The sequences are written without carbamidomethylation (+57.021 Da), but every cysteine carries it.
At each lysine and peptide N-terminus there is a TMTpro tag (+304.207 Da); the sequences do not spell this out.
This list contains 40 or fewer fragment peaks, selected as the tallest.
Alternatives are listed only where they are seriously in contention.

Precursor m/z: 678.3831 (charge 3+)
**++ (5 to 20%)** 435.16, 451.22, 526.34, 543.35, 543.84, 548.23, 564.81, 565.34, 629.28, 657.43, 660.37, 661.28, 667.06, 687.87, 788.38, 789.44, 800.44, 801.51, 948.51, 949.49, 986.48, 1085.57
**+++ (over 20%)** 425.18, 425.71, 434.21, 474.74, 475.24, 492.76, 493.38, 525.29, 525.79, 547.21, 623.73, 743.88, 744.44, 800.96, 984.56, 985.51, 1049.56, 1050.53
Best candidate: APGTFAVTPVGALLDSGR
Chance of being right: 90%
PTMs: only the fixed ones; Mass error: -0.2 ppm; Cleavages seen: 6 of 17; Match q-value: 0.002; Protein match: O-methyltransferase, family 2 (KY5_6801, A0A291QJB7); Protein positions: 76-93; Organism: Streptomyces formicae; Measured neutral mass: 2032.127 Da
Fragment annotation:
  434.21 y4+
  547.21 y5+
  660.37 y6+
  788.38 y8+
  984.56 y10+
  492.76 y10++
  1085.57 y11+
  543.35 y11++
  948.51 b7+
  1049.56 b8+
  687.87 b12++
  800.96 b14++
  564.81 b9-H2O++
  435.16 y4+ isotope
  789.44 y8+ isotope

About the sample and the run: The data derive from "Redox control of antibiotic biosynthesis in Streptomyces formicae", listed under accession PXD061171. Taxon: Streptomyces formicae. Conditions of this sample: material: whole-cell biomass; medium: SFM agar; time: 5 days growth. enzyme=trypsin. MS/MS on Orbitrap Eclipse, fragmentation by CID. MS2 resolution: low (0.5 m/z tolerance).